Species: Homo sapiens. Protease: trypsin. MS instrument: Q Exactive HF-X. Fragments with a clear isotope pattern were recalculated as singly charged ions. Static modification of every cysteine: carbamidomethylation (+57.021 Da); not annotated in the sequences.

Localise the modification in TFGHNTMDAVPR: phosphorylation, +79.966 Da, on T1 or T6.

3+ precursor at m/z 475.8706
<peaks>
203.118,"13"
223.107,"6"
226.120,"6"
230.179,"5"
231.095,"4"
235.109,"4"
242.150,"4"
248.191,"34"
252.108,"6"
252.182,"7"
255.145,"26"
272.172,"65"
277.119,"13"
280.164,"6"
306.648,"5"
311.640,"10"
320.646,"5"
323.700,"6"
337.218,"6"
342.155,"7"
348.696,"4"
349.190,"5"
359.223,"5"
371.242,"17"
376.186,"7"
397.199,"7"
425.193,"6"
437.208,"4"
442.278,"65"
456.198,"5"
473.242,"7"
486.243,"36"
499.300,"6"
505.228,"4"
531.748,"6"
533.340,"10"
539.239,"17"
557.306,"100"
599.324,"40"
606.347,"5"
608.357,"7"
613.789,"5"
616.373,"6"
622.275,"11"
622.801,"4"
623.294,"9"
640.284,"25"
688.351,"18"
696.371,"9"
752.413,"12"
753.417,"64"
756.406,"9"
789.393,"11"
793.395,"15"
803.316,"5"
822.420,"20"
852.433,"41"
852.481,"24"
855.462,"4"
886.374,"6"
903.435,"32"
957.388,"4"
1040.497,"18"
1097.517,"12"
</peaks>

What is seen for y8 at 903.435, y9 at 1040.497 and y10 at 1097.517 fits T1 and does not fit T6. The answer is T1, corresponding to T(ph)FGHNTMDAVPR.

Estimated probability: 99%
Annotated peaks:
252.108 int. HN
255.145 y2-17
272.172 y2
320.646 b6-98(2+)
342.155 int. FGH
371.242 y3
425.193 b4-98
442.278 y4
456.198 int. FGHN
539.239 b5-98
557.306 y5
613.789 y11-18(2+)
622.801 y11(2+)
640.284 b6-98
688.351 y6
789.393 y7
903.435 y8
957.388 b9-98
1040.497 y9
1097.517 y10